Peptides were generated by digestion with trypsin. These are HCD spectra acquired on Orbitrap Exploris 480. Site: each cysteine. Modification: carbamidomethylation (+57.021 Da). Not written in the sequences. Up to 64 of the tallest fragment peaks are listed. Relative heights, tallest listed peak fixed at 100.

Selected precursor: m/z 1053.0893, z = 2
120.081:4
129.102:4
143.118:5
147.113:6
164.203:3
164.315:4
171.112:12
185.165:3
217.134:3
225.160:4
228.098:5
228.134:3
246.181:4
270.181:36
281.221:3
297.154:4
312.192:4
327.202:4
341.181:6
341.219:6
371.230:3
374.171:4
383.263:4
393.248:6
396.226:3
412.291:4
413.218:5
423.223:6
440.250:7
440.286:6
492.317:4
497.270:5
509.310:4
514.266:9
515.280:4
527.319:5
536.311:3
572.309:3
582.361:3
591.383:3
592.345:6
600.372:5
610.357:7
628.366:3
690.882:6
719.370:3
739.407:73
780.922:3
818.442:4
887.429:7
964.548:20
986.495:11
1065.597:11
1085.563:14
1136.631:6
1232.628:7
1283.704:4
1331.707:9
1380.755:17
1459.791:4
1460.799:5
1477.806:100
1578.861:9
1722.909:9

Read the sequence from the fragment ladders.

At charge 2+, a precursor m/z of 1053.0893 gives a neutral mass of 2104.164 Da.

y series, reading in from the C-terminus, initial value water plus a proton (19.018):
y1 147.113: +128.095 = K
y2 246.181: +99.068 = V
y3 393.248: +147.067 = F
y4 492.317: +99.069 = V
y5 591.383: +99.066 = V
y ion 964.548: +373.165 = an unresolved gap
y ion 1065.597: +101.049 = T
y ion 1136.631: +71.034 = A
y ion 1283.704: +147.073 = F
y ion 1380.755: +97.051 = P
y ion 1477.806: +97.051 = P
y ion 1578.861: +101.055 = T
y ion 1722.909: +144.048 = a mass that would fit G + S
From the last y ion to the intact peptide (MH+): 382.26 = an unresolved gap

b fragments, read from the N-terminus, starting with one proton (1.007):
b2 171.112: +170.105 = a mass that would fit A + V, or G + L/I
b3 270.181: +99.069 = V
b4 383.263: +113.082 = L/I
b5 440.286: +57.023 = G
b6 527.319: +87.033 = S
b7 628.366: +101.047 = T

The steps fix {170.105}VLGSTPPFAT{373.165}VVFVK, where a mass stands for residues that they leave open. I and L are not distinguished.

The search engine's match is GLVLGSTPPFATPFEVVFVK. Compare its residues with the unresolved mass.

- GL: calculated 170.106, observed 170.105
- PFE: calculated 373.164, observed 373.165
Peptide mass: 2104.161 Da (calculated).

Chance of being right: 99%
Interpreted peaks:
m/z 120.081: immonium F
m/z 129.102: y(1)-H2O
m/z 143.118: a(2)
m/z 147.113: y(1)
m/z 171.112: b(2)
m/z 246.181: y(2)
m/z 270.181: b(3)
m/z 374.171: int PFE
m/z 383.263: b(4)
m/z 393.248: y(3)
m/z 412.291: a(5)
m/z 413.218: int PPFA
m/z 440.286: b(5)
m/z 492.317: y(4)
m/z 509.310: b(6)-H2O
m/z 514.266: int PPFAT
m/z 527.319: b(6)
m/z 572.309: int PFEVV
m/z 591.383: y(5)
m/z 600.372: a(7)
m/z 610.357: b(7)-H2O
m/z 628.366: b(7)
m/z 690.882: y(12)++
m/z 739.407: y(13)++
m/z 780.922: y(14)-H2O++
m/z 964.548: y(8)
m/z 1065.597: y(9)
m/z 1136.631: y(10)
m/z 1283.704: y(11)
m/z 1380.755: y(12)
m/z 1459.791: y(13)-H2O
m/z 1460.799: y(13)-H2O iso1
m/z 1477.806: y(13)
m/z 1578.861: y(14)
m/z 1722.909: y(16)